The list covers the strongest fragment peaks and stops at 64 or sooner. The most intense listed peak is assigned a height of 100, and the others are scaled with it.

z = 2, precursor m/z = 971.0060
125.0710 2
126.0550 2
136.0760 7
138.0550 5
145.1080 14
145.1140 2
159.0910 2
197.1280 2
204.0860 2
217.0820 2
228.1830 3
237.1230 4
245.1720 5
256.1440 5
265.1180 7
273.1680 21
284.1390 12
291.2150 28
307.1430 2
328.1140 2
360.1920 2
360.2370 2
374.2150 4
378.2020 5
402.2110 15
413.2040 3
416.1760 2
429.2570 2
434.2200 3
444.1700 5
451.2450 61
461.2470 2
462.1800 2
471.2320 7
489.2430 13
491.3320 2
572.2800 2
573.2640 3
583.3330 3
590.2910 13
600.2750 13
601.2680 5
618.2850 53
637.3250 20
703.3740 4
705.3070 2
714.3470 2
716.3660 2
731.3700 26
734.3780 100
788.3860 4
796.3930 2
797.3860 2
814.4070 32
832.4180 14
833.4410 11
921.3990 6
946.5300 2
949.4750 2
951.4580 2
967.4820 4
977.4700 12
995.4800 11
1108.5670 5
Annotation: 136.0760 imm. Y, 145.1080 tag ion, 159.0910 imm. W, 197.1280 VP internal, 217.0820 ES internal, 237.1230 TY-CO internal, 245.1720 a1, 256.1440 PW-CO internal, 265.1180 TY internal, 273.1680 b1, 284.1390 PW internal, 291.2150 y1, 360.1920 ITY-H2O internal, 374.2150 a2, 378.2020 ITY internal, 402.2110 b2, 434.2200 y2-NH3, 444.1700 PWC(cam) internal, 451.2450 y2, 461.2470 a3, 471.2320 b3-H2O, 489.2430 b3, 590.2910 a4, 600.2750 b4-H2O, 618.2850 b4, 637.3250 y3, 703.3740 a5, 714.3470 b5-NH3, 716.3660 y4-H2O, 731.3700 b5, 734.3780 y4, 814.4070 b6-H2O, 832.4180 b6, 833.4410 y5, 946.5300 y6, 967.4820 a7, 977.4700 b7-H2O, 995.4800 b7, 1108.5670 b8
Candidate sequences:
1) (itraq4)-QESEITYLVPWC(cam)K(itraq4) 0.99
Monoisotopic mass: 1939.9957 Da
Error: +0.9 ppm
Share of listed intensity explained: 89%
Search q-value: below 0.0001
Protein match: Nipsnap homolog 3A (Nipsnap3a, B1AWZ3)
Taxon: Mus musculus
Stretches of unproven order: none

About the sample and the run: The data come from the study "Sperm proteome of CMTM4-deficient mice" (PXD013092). Sampled organism(s): Mus musculus. Sample conditions: material: sperm; itraq mix: Cmtm4 knockout and wild type. Enzyme: trypsin. Analysis was carried out on Q Exactive.